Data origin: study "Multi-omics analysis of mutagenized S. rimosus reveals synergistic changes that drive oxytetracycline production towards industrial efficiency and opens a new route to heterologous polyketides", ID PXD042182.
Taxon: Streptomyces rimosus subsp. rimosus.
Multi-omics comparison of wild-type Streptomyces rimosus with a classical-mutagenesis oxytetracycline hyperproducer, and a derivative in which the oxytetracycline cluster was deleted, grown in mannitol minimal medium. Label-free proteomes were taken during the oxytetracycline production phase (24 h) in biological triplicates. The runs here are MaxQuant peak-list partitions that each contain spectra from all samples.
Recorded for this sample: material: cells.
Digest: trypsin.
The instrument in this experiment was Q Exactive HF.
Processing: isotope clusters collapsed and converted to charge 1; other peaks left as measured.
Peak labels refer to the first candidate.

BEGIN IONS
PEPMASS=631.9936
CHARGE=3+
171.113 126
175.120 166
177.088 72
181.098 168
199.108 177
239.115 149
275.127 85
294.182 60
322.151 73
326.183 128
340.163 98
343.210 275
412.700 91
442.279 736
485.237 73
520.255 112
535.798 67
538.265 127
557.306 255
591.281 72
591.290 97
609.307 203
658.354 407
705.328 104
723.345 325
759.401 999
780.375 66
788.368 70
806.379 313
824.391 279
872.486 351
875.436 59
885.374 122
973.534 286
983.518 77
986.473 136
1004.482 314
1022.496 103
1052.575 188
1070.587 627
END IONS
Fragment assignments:
internal TP-CO: 171.113
y1: 175.120
internal TP-H2O: 181.098
internal TP: 199.108
b2: 239.115
b3-H2O: 322.151
y3-NH3: 326.183
b3: 340.163
y3: 343.210
b8++: 412.700
y4: 442.279
internal PTANT: 485.237
b5-H2O: 520.255
y10++: 535.798
b5: 538.265
y5: 557.306
b6-H2O: 591.290
b6: 609.307
y6: 658.354
b7-H2O: 705.328
b7: 723.345
y7: 759.401
b8-H2O: 806.379
b8: 824.391
y8: 872.486
y9: 973.534
b10-H2O: 1004.482
b10: 1022.496
y10-H2O: 1052.575
y10: 1070.587
Candidate sequences: {"HTTPTANTPTITTDVPAR": "near certain"}
Mods: none; Chemical formula: C80H132N24O29; Mass error: -0.1 ppm; Matched intensity: 90%; Protein match: Major myo-inositol transporter IolT (iolT1, A0ABY3Z3J1); Location: 34-51; Measured neutral mass: 1892.959 Da; Stretches of unproven order: H1-T2, P4-T5, P16-A17